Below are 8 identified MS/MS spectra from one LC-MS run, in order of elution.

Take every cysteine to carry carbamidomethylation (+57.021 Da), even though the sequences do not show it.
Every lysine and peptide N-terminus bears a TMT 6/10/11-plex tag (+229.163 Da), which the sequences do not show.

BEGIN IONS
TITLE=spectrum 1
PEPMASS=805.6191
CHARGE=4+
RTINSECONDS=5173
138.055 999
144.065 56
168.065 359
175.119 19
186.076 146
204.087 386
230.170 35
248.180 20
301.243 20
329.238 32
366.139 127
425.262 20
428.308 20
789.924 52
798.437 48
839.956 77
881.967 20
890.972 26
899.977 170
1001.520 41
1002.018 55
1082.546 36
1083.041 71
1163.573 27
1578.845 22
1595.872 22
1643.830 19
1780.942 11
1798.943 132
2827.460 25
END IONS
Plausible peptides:
- VVN(+1622.58)STTGPGEHLR isolated at M+1 - 90%
Ions assigned:
138.055 → HexNAc fragment
144.065 → HexNAc fragment
168.065 → HexNAc-2H2O
175.119 → y1
186.076 → HexNAc-H2O
204.087 → HexNAc
230.170 → whole tag
301.243 → a1
329.238 → b1
366.139 → HexHexNAc
425.262 → y3
428.308 → b2
798.437 → Y0²⁺
899.977 → Y1²⁺
1001.520 → Y2²⁺
1002.018 → Y2²⁺ 13C
1082.546 → Y3²⁺
1083.041 → Y3²⁺ 13C
1163.573 → Y4²⁺
1595.872 → Y0
1798.943 → Y1

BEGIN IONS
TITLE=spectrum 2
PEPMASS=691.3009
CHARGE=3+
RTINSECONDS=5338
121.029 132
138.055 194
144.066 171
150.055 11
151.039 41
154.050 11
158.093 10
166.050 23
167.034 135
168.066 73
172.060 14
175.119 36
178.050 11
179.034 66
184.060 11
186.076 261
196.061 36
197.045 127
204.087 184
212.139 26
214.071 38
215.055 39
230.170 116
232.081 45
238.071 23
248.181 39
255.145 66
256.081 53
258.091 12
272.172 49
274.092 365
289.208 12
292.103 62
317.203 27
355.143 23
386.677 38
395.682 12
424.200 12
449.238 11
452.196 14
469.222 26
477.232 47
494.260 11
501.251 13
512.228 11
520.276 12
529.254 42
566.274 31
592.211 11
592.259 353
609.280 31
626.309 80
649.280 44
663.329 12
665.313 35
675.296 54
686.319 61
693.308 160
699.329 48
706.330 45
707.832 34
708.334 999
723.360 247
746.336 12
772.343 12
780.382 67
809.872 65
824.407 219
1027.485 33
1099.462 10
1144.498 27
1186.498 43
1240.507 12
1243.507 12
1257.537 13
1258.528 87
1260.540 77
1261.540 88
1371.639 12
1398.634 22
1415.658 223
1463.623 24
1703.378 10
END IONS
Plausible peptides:
- SCDTPPPCPR plus O-linked sugar of composition HexNAc1Hex1NeuAc1 (+656.228 Da), site not determined - 90%
Ions assigned:
138.055 → HexNAc fragment
144.066 → HexNAc fragment
158.093 → y1-NH3
168.066 → HexNAc-2H2O
175.119 → y1
186.076 → HexNAc-H2O
204.087 → HexNAc
230.170 → whole tag
255.145 → y2-NH3
258.091 → int(PC)
272.172 → y2
274.092 → NeuAc-H2O
289.208 → a1
292.103 → NeuAc
317.203 → b1
355.143 → int(PPC)
449.238 → a2
452.196 → int(PPPC)
477.232 → b2
512.228 → y4-NH3
529.254 → y4
592.259 → b3
609.280 → y5-NH3
626.309 → y5
665.313 → a4
675.296 → b4-H2O
693.308 → b4
706.330 → y6-NH3
708.334 → Y0²⁺
723.360 → y6
772.343 → b5-H2O
809.872 → Y1²⁺
824.407 → y7
1099.462 → y9
1144.498 → b8
1415.658 → Y0

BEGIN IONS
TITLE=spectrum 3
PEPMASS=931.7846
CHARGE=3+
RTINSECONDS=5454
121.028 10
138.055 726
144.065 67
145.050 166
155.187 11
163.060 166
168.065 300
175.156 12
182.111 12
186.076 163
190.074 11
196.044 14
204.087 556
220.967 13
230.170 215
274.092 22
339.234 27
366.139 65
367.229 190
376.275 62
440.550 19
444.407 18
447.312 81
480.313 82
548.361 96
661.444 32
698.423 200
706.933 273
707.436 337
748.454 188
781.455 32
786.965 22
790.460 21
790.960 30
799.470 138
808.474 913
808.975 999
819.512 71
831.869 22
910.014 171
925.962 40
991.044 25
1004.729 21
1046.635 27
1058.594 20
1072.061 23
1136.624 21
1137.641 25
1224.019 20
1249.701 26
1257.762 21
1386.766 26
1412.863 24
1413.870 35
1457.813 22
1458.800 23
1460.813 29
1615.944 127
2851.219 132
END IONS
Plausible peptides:
- HLN(+1378.48)GTITAK isolated at M+2 - 90%
Ions assigned:
138.055 → HexNAc fragment
144.065 → HexNAc fragment
168.065 → HexNAc-2H2O
186.076 → HexNAc-H2O
204.087 → HexNAc
230.170 → whole tag
339.234 → a1
366.139 → HexHexNAc
367.229 → b1
376.275 → y1
447.312 → y2
480.313 → b2
548.361 → y3
661.444 → y4
706.933 → Y0²⁺
707.436 → Y0²⁺ 13C
808.474 → Y1²⁺
808.975 → Y1²⁺ 13C
819.512 → y6
910.014 → Y2²⁺
991.044 → Y3²⁺
1046.635 → y8
1072.061 → Y4²⁺
1412.863 → Y0
1413.870 → Y0 13C
1615.944 → Y1

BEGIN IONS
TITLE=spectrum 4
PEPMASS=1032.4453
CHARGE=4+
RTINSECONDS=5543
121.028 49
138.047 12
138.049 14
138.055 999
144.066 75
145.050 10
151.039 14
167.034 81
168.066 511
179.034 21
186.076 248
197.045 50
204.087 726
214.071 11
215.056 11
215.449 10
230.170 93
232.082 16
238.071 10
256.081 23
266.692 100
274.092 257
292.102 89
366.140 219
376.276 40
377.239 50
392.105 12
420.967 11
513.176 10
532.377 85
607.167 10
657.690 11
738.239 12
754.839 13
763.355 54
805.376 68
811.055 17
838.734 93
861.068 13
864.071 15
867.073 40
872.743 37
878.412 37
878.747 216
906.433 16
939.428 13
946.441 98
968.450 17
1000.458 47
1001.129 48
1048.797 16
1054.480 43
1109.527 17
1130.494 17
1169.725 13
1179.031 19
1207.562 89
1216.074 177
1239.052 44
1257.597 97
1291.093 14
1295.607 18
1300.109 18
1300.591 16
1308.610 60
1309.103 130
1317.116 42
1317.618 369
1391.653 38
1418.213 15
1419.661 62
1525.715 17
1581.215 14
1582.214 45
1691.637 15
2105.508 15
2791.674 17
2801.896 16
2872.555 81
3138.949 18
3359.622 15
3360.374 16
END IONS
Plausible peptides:
- FANNTEGQCGTCTNDRK, glycosylated (about 1696 Da of glycan, composition uncertain) - 90%
Ions assigned:
138.055 → HexNAc fragment
144.066 → HexNAc fragment
168.066 → HexNAc-2H2O
186.076 → HexNAc-H2O
204.087 → HexNAc
230.170 → whole tag
266.692 → y2²⁺
366.140 → HexHexNAc
376.276 → y1
377.239 → b1
532.377 → y2
754.839 → y11-NH3²⁺
763.355 → y11²⁺
811.055 → Y0³⁺
878.412 → y13²⁺
878.747 → Y1³⁺
946.441 → b7-NH3
1000.458 → Y3³⁺
1054.480 → Y4³⁺
1216.074 → Y0²⁺
1317.618 → Y1²⁺
1525.715 → y11
1581.215 → Y4²⁺

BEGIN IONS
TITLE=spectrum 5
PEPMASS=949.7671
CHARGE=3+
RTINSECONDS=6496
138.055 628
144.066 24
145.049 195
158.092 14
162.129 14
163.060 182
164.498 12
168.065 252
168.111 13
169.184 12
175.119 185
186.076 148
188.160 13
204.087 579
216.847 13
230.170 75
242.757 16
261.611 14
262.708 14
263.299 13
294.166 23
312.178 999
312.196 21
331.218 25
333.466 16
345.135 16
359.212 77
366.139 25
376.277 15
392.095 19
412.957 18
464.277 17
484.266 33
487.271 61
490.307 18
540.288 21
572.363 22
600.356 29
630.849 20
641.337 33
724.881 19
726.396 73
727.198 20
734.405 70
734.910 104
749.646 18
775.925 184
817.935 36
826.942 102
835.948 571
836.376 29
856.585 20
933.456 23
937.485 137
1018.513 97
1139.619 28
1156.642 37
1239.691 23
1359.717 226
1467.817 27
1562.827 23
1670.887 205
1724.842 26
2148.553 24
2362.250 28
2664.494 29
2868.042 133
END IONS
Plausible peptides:
- EQIN(+1378.48)ITLDHR isolated at M+1 - 90%
Ions assigned:
138.055 → HexNAc fragment
144.066 → HexNAc fragment
158.092 → y1-NH3
168.065 → HexNAc-2H2O
175.119 → y1
186.076 → HexNAc-H2O
204.087 → HexNAc
230.170 → whole tag
294.166 → y2-H2O
312.178 → y2
331.218 → a1
359.212 → b1
366.139 → HexHexNAc
487.271 → b2
540.288 → y4
572.363 → a3
600.356 → b3
641.337 → y5
734.405 → Y0²⁺
734.910 → Y0²⁺ 13C
835.948 → Y1²⁺
937.485 → Y2²⁺
1018.513 → Y3²⁺
1139.619 → b8-NH3
1156.642 → b8
1467.817 → Y0
1670.887 → Y1

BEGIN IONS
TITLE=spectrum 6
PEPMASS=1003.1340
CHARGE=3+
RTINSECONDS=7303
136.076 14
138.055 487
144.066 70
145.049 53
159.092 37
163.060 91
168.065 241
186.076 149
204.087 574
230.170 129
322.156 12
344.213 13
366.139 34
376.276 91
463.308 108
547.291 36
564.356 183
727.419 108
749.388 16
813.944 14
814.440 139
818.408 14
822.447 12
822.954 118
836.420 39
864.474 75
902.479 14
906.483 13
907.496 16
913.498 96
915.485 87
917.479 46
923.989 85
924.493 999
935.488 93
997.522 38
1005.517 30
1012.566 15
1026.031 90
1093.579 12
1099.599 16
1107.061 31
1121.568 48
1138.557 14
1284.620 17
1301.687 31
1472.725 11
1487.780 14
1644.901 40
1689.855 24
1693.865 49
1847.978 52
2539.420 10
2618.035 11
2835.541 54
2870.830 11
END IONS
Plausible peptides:
- N(+1362.48)TTSVWYTSK - 90%
Ions assigned:
136.076 → Imm-Y
138.055 → HexNAc fragment
144.066 → HexNAc fragment
159.092 → Imm-W
168.065 → HexNAc-2H2O
186.076 → HexNAc-H2O
204.087 → HexNAc
230.170 → whole tag
344.213 → b1
366.139 → HexHexNAc
376.276 → y1
463.308 → y2
564.356 → y3
727.419 → y4
822.954 → Y0²⁺
913.498 → y5
924.493 → Y1²⁺
997.522 → Y1+Fuc²⁺
1012.566 → y6
1026.031 → Y2²⁺
1099.599 → y7
1107.061 → Y3²⁺
1301.687 → y9
1644.901 → Y0
1847.978 → Y1

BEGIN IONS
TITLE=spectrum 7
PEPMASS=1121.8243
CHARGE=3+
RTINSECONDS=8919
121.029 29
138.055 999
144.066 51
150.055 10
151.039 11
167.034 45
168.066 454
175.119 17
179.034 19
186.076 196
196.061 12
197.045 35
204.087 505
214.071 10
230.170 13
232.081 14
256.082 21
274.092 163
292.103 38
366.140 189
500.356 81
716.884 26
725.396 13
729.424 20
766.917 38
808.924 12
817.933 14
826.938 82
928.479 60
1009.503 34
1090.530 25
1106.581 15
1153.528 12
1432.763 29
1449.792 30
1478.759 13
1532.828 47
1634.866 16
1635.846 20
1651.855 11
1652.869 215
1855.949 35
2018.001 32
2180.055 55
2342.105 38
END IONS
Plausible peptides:
- N(+1913.68)FTENDLLVR - 90%
Ions assigned:
138.055 → HexNAc fragment
144.066 → HexNAc fragment
168.066 → HexNAc-2H2O
175.119 → y1
186.076 → HexNAc-H2O
204.087 → HexNAc
230.170 → whole tag
274.092 → NeuAc-H2O
292.103 → NeuAc
366.140 → HexHexNAc
500.356 → y4
725.396 → Y0²⁺
729.424 → y6
826.938 → Y1²⁺
928.479 → Y2²⁺
1009.503 → Y3²⁺
1090.530 → Y4²⁺
1106.581 → y9
1449.792 → Y0
1652.869 → Y1
1855.949 → Y2
2018.001 → Y3
2180.055 → Y4
2342.105 → Y5

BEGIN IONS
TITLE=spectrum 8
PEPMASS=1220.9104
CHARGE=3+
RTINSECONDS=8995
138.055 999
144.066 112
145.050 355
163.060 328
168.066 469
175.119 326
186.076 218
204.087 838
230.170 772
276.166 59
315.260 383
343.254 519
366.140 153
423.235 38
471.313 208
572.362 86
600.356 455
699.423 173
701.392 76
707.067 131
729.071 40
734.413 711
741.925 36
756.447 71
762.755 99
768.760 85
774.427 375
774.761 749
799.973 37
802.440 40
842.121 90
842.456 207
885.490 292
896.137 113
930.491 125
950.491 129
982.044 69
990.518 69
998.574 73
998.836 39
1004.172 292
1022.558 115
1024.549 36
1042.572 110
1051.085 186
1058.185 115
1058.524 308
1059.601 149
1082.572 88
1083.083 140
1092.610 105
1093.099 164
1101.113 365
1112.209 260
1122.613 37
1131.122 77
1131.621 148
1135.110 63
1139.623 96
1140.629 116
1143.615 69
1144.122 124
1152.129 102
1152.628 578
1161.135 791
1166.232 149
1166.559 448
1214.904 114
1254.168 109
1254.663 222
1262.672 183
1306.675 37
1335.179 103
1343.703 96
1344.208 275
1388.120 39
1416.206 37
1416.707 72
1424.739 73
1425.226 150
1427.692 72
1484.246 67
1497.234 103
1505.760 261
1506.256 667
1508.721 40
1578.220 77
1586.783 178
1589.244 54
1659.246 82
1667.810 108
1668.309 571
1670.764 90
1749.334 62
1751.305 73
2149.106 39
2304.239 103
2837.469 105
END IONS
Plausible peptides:
- IQEVGEITNLRVN(+1540.53)FTR isolated at M+2 - 90%
Ions assigned:
138.055 → HexNAc fragment
144.066 → HexNAc fragment
168.066 → HexNAc-2H2O
175.119 → y1
186.076 → HexNAc-H2O
204.087 → HexNAc
230.170 → whole tag
276.166 → y2
315.260 → a1
343.254 → b1
366.140 → HexHexNAc
423.235 → y3
471.313 → b2
572.362 → a3
600.356 → b3
699.423 → b4
741.925 → b11²⁺
756.447 → b5
842.121 → Y2³⁺
842.456 → Y2³⁺ 13C
885.490 → b6
896.137 → Y3³⁺
998.574 → b7
1004.172 → Y5³⁺
1059.601 → Y0²⁺
1161.135 → Y1²⁺
1262.672 → Y2²⁺
1343.703 → Y3²⁺
1344.208 → Y3²⁺ 13C
1424.739 → Y4²⁺
1505.760 → Y5²⁺
1506.256 → Y5²⁺ 13C

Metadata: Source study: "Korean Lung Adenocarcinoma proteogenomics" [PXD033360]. Origin (species): Homo sapiens. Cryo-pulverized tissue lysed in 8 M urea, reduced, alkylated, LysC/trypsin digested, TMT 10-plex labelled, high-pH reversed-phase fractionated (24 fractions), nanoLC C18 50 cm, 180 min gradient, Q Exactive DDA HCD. Digestion of the proteins employed trypsin. Instrument: Q Exactive (fragmentation by HCD).